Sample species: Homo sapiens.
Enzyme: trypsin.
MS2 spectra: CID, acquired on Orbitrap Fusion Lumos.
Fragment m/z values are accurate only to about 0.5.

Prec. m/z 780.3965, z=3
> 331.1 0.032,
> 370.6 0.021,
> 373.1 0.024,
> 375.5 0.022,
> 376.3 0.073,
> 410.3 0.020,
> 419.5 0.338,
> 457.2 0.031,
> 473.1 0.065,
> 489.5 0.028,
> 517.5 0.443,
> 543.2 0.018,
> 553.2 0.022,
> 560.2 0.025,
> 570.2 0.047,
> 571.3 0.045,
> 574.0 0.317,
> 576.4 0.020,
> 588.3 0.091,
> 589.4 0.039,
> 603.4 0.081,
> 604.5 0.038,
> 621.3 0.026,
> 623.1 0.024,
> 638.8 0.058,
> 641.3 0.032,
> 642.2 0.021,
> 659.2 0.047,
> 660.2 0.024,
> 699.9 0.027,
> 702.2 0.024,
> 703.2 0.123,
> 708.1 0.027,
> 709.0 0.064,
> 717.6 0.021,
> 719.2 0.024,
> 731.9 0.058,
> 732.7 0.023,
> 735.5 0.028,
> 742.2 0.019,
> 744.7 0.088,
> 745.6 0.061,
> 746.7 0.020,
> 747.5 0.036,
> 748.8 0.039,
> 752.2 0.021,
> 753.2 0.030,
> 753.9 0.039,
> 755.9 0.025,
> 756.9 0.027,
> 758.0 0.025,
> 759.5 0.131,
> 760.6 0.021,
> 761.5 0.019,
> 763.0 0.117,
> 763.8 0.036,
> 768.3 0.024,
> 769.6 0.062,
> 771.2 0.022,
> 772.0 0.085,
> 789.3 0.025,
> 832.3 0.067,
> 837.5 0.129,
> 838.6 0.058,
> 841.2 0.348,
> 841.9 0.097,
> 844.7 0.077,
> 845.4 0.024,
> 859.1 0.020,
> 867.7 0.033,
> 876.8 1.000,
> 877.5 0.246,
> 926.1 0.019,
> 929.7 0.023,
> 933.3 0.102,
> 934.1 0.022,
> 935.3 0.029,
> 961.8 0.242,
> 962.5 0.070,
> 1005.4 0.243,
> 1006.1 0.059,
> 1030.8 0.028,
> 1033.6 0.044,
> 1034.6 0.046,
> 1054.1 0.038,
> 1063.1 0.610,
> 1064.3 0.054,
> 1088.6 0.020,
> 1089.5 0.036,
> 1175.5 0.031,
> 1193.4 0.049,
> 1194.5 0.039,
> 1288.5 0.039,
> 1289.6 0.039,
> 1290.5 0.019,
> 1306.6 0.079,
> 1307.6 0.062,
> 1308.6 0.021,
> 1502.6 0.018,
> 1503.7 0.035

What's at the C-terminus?
Residue: lysine (K).

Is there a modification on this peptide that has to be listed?
Yes, it carries oxidation on M9 and a TMT 6/10/11-plex tag on K19.

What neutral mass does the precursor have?
It comes to 2338.168 Da, via (m/z − 1.00728) × 3.

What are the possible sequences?
SQDSGIAEM[Oxidation]EELPVPHNIK[TMT6plex]
Estimated confidence: confident

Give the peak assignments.
- 331.1: b3
- 376.3: y1
- 419.5: y5^2
- 457.2: b5-H2O
- 489.5: y2
- 517.5: y7^2
- 570.2: b6-H2O
- 574.0: y8^2
- 588.3: b6
- 589.4: b6 isotope
- 603.4: y3
- 604.5: y3 isotope
- 703.2: y10^2
- 837.5: y5
- 838.6: y5 isotope
- 841.2: y12^2
- 876.8: y13^2
- 933.3: y14^2
- 961.8: y15^2
- 1005.4: y16^2
- 1033.6: y7
- 1193.4: b11
- 1194.5: b11 isotope
- 1288.5: b12-H2O
- 1306.6: b12
- 1307.6: b12 isotope
- 1502.6: b14

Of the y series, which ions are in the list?
y1, y2, y3, y5, y7, y8, y10, y12, y13, y14, y15 and y16.

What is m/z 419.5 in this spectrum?
At m/z 419.5 the ion is y5^2, which denotes the last 5 residues (PHNIK), charge 2+.